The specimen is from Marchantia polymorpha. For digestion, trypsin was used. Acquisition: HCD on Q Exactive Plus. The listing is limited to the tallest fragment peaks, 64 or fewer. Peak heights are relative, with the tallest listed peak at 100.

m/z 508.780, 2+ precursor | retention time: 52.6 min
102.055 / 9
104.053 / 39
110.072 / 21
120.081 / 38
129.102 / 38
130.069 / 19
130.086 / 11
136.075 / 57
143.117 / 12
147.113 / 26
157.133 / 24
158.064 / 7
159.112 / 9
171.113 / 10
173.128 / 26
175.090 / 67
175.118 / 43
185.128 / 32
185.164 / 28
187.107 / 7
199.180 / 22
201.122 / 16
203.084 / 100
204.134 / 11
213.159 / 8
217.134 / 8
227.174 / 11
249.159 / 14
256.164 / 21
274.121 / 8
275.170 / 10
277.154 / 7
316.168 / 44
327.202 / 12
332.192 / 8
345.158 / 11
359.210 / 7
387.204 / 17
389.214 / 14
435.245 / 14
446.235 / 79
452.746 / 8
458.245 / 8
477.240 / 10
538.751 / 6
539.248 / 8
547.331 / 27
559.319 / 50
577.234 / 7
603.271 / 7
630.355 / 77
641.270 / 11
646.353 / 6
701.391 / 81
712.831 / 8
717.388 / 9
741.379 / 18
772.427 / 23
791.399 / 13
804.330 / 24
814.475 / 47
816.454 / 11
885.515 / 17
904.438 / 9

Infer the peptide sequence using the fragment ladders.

Precursor (2+) at m/z 508.780: neutral mass 1015.545 Da.

The y-ion series, read from the C-terminus, with a start of 19.018 (water plus a proton):
y1 147.113: +128.095 = K
y2 204.134: +57.021 = G
y3 275.170: +71.036 = A
y4 332.192: +57.022 = G
y5 389.214: +57.022 = G
y6 446.235: +57.021 = G
y7 559.319: +113.084 = L/I
y8 630.355: +71.036 = A
y9 701.391: +71.036 = A
y10 814.475: +113.084 = L/I
y11 885.515: +71.040 = A
How far from the last y ion to MH+? 131.04 = M

b-ion ladder, read starting at the N-terminus, from a single proton (1.007):
b2 203.084: +202.077 = a gap consistent with A + M, or D + S, or T + T
b3 316.168: +113.084 = L/I
b4 387.204: +71.036 = A
b5 458.245: +71.041 = A

It matches MALAAIGGGAGK, which is 1015.548 Da by calculation. Telling L from I takes more than these masses.

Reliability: very strong
Peaks accounted for: immonium M (104.053) | y1-H2O+ (129.102) | y1-NH3+ (130.086) | internal IG-CO (143.117) | y1+ (147.113) | internal AL-CO (157.133) | internal IG (171.113) | a2+ (175.090) | internal AL (185.128) | y2-NH3+ (187.107) | b2+ (203.084) | y2+ (204.134) | internal ALA (256.164) | y3+ (275.170) | b3+ (316.168) | internal ALAA (327.202) | y4+ (332.192) | a4+ (359.210) | b4+ (387.204) | y5+ (389.214) | y6+ (446.235) | b5+ (458.245) | y7+ (559.319) | y8+ (630.355) | y9+ (701.391) | y10+ (814.475) | y11+ (885.515)